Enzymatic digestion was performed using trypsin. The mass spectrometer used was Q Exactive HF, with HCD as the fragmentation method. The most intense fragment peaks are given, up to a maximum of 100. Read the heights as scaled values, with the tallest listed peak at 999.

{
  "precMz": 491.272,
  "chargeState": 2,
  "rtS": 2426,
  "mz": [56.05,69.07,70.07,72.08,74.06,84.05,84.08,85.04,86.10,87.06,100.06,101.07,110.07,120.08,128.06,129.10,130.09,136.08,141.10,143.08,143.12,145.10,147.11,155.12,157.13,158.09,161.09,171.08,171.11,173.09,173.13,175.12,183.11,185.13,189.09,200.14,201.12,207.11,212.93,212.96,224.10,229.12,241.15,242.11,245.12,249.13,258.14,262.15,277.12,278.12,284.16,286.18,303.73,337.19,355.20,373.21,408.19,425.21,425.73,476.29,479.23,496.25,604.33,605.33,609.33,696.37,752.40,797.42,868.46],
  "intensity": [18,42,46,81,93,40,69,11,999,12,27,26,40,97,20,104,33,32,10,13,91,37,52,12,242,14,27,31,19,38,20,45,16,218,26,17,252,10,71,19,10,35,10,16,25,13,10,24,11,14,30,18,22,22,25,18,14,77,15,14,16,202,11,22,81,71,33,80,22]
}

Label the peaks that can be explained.
immonium T = 74.06, immonium L/I = 86.10, immonium Y = 136.08, int AT-CO = 145.10, a2 = 157.13, y1-NH3 = 158.09, int TS-CO = 161.09, int TS-H2O = 171.08, int AT = 173.09, int SI-CO = 173.13, y1 = 175.12, int SI-H2O = 183.11, b2 = 185.13, int TS = 189.09, int SI = 201.12, y2-NH3 = 245.12, y2 = 262.15, b3 = 286.18, b4-H2O = 355.20, b4 = 373.21, y3-NH3 = 408.19, y3 = 425.21, y8-H2O++ = 425.73, y4-NH3 = 479.23, y4 = 496.25, y5 = 609.33, y6 = 696.37, y7 = 797.42, y8 = 868.46

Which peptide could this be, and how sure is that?
IATSIAYSR
Est. probability: 99%

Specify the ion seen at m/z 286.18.
The peak at m/z 286.18 comes from b3, that is, the first 3 residues (IAT), charge 1+.

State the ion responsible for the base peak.
m/z: 86.10 | Ion: immonium L/I | Description: the immonium ion of leucine or isoleucine

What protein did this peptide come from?
Threonine dehydrogenase or Mannitol dehydrogenase (Mdh) (R53137_KAKDMLNK_00045, A0ABM9MLT5), residues 287 to 295; the same sequence is also encoded elsewhere (other genes: 1).

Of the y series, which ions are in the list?
y1, y2, y3, y4, y5, y6, y7 and y8.